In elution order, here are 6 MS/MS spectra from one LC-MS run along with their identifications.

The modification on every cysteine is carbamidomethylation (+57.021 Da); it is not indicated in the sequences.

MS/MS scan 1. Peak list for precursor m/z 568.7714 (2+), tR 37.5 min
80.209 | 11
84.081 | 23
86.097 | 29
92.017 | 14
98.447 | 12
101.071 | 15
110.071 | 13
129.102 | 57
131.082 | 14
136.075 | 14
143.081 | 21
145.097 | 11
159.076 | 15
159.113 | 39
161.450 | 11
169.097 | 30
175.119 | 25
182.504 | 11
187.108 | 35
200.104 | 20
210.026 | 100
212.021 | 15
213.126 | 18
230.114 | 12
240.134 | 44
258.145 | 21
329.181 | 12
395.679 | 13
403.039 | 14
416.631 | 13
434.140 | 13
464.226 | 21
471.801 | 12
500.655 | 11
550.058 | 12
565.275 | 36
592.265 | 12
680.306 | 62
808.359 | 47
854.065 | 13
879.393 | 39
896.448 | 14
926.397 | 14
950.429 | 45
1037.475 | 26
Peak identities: 175.119: y1 +R, 464.226: y4 +AMS, 565.275: y5 +T, 680.306: y6 +D, 808.359: y7 +Q, 879.393: y8 +A, 950.429: y9 +A, 1037.475: y10 +S, 187.108: b2 +VS, 258.145: b3 +A, 329.181: b4 +A, 395.679: y7-H2O 2+, 169.097: b2-H2O, 240.134: b3-H2O, 159.113: a2, 131.082: int SA-CO, 143.081: int AA, 159.076: int SA, 200.104: int AQ, 230.114: int SAA, 101.071: imm Q
Top candidate: VSAAQDTAMSR
How sure: very strong
Other candidates: none close
Modified residues: none; Share of listed intensity explained: 56%; Neutral mass: 1135.528 Da

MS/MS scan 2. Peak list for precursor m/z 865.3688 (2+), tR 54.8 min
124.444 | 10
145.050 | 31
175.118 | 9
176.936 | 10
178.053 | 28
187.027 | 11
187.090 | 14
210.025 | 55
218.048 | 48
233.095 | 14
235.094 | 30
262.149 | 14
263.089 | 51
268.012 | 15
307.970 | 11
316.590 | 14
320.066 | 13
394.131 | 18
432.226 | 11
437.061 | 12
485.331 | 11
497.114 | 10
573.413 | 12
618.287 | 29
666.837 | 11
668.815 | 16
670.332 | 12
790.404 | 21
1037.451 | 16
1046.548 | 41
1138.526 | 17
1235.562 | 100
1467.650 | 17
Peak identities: 175.118: y1 +R, 262.149: y2 +S, 1037.451: y10, 1138.526: y11 +T, 1235.562: y12 +P, 618.287: y12 2+, 668.815: y13 2+ +T, 1467.650: y14 +M, 263.089: b2 +MM, 394.131: b3 +M, 235.094: a2, 233.095: int MT
Top candidate: MMMTPTTNQSNSSGSR
How sure: strong
Other candidates: none close
Modified residues: none; Share of listed intensity explained: 45%; Neutral mass: 1728.723 Da

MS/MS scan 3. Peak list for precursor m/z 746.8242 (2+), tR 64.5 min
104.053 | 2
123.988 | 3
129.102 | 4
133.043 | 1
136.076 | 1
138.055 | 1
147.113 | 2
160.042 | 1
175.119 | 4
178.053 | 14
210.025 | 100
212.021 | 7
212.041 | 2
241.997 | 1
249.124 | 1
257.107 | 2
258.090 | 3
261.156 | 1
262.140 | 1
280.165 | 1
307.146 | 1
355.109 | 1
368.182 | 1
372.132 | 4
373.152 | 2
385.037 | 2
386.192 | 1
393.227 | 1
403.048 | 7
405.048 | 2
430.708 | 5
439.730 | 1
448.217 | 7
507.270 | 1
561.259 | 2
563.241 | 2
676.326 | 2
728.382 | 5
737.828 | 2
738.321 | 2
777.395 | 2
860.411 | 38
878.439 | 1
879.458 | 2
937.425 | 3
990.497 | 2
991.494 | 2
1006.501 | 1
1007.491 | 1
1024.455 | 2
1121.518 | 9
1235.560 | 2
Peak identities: 175.119: y1 +R, 393.227: y3 +FA, 507.270: y4 +N, 777.395: y7 +GNV, 937.425: y8 +C, 1024.455: y9 +S, 1121.518: y10 +P, 561.259: y10 2+, 1235.560: y11 +N, 258.090: b2 +CP, 372.132: b3 +N, 355.109: b3-NH3, 133.043: a1, 737.828: precursor-H2O 2+, 738.321: precursor-NH3 2+
Top candidate: CPNPSCGNVNFAR
How sure: strong
Other candidates: none close
Modified residues: only the fixed ones; Share of listed intensity explained: 14%; Neutral mass: 1491.634 Da

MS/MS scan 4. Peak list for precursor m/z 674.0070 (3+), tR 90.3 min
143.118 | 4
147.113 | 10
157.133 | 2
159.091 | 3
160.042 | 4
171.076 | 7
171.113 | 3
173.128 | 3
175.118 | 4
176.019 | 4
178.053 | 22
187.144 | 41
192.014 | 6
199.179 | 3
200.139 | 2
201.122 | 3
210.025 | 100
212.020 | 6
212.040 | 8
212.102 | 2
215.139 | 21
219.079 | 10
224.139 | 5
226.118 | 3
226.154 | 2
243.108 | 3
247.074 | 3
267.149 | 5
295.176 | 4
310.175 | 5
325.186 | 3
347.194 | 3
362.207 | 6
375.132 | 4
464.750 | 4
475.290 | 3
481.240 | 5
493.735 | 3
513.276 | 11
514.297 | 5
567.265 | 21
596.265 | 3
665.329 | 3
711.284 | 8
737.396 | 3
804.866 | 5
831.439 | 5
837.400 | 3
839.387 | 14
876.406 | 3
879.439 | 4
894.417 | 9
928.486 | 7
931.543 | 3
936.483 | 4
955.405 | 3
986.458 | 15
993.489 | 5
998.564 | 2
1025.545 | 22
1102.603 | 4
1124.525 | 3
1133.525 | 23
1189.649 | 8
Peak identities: 147.113: y1 +K, 347.194: y3 +AE, 475.290: y4 +K, 931.543: y8, 1102.603: y10 +GN, 1189.649: y11 +S, 737.396: y14 2+ +GNI, 247.074: b2 +DM, 375.132: b3 +Q, 837.400: b16 2+, 514.297: y9-H2O 2+, 219.079: a2
Top candidate: DMQTAGNISGNLETIKAEK
How sure: strong
Other candidates: none close
Modified residues: none; Share of listed intensity explained: 11%; Neutral mass: 2018.999 Da
Likely also present: TIFFKDDGNYK, charge 2, m/z 674.33; its peaks: 215.139: b2, 310.175: y2, 362.207: b3, 481.240: y4, 596.265: y5, 839.387: y7, 986.458: y8, 1133.525: y9

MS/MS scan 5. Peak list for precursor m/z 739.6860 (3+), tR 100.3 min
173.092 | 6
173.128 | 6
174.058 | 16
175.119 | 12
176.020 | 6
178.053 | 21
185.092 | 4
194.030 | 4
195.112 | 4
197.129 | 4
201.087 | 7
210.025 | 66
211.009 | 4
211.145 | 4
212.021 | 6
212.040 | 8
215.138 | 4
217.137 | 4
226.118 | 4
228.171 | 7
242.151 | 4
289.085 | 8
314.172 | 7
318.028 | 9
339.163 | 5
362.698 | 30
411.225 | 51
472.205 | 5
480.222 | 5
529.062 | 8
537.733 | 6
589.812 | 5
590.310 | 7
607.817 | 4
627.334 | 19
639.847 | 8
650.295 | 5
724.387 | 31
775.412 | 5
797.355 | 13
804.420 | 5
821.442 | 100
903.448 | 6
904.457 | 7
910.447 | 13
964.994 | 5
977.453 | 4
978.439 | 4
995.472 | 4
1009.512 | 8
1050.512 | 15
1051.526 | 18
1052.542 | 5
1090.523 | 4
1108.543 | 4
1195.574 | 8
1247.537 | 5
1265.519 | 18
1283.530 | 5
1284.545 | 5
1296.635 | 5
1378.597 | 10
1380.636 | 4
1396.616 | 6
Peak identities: 175.119: y1 +R, 627.334: y5, 314.172: y5 2+, 724.387: y6 +P, 362.698: y6 2+, 821.442: y7 +P, 411.225: y7 2+, 964.994: y18 2+, 174.058: b1 +(+42.01)-M, 289.085: b2 +D, 1283.530: b12, 1396.616: b13 +L, 804.420: y7-NH3, 1265.519: b12-H2O, 1378.597: b13-H2O, 977.453: b18-H2O 2+, 195.112: int PP, 197.129: int PV, 211.145: int LP
Top candidate: (+42.01)-MDPVQSHGSQSSLPPPFHAR
How sure: strong
Other candidates: none close
Modified residues: acetylation on the N-terminus; Share of listed intensity explained: 48%; Neutral mass: 2216.036 Da

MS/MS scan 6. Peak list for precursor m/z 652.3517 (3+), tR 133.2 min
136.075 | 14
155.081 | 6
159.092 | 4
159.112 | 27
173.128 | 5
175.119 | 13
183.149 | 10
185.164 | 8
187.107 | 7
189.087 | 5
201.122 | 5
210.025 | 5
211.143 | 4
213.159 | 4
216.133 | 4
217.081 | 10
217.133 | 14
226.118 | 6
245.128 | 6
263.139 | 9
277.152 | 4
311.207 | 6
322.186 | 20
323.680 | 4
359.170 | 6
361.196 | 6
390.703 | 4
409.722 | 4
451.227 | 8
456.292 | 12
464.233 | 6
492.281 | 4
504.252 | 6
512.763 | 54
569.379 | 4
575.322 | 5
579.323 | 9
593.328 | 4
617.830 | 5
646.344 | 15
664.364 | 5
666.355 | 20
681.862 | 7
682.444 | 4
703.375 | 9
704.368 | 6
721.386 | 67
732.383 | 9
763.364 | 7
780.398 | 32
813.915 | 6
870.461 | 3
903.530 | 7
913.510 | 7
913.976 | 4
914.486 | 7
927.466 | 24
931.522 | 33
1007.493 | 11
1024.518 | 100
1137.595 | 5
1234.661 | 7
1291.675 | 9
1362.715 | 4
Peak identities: 175.119: y1 +R, 322.186: y2 +F, 451.227: y3 +E, 226.118: y3 2+, 579.323: y4 +K, 666.355: y5 +S, 780.398: y6 +N, 390.703: y6 2+, 927.466: y7 +F, 464.233: y7 2+, 1024.518: y8 +P, 512.763: y8 2+, 1137.595: y9 +L, 1234.661: y10 +P, 617.830: y10 2+, 1291.675: y11 +G, 646.344: y11 2+, 1362.715: y12 +A, 681.862: y12 2+, 732.383: y13 2+ +T, 813.915: y14 2+ +Y, 870.461: y15 2+ +L, 913.976: y16 2+ +S, 216.133: b2 +KS, 492.281: b4 +LY, 593.328: b5 +T, 664.364: b6 +A, 721.386: b7 +G, 361.196: b7 2+, 409.722: b8 2+ +P, 931.522: b9 +L, 763.364: y6-NH3, 1007.493: y8-NH3, 504.252: y8-NH3 2+, 311.207: b3-H2O, 575.322: b5-H2O, 323.680: b6-H2O 2+, 703.375: b7-H2O, 913.510: b9-H2O, 903.530: a9, 155.081: int GP, 173.128: int SL-CO, 183.149: int PL-CO, 201.122: int SL, 211.143: int PL, 217.133: int PF-CO, 245.128: int PF, 277.152: int LY, 359.170: int PFN, 136.075: imm Y, 914.486: y16 2+ M+1
Top candidate: KSLYTAGPLPFNSKEFR
How sure: very strong
Other candidates: none close
Modified residues: none; Share of listed intensity explained: 86%; Neutral mass: 1954.033 Da

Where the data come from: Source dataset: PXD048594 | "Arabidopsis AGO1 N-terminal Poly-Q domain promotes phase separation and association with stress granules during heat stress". The sample was prepared from Arabidopsis thaliana. Experimental condition: material: seedlings, GFP immunoprecipitate. Proteins were digested with trypsin. The spectra were recorded on Q Exactive Plus.